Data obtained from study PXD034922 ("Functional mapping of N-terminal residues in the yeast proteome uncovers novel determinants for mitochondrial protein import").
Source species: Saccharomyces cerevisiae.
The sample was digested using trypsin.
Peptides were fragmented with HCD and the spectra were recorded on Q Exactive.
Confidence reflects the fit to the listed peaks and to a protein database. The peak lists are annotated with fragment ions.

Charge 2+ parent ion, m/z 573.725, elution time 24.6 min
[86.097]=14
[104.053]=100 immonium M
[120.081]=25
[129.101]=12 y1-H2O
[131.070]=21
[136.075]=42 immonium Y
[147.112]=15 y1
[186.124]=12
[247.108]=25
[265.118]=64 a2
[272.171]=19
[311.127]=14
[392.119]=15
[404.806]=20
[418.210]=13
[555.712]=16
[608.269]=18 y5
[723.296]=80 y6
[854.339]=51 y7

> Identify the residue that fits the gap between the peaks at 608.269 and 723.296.
A difference of 115.027 is observed; it matches aspartate (D), residue mass 115.027.

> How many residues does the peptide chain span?
Number of residues: 9.

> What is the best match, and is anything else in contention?
1. EYMDSMNEK - 0.99

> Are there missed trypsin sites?
No, none.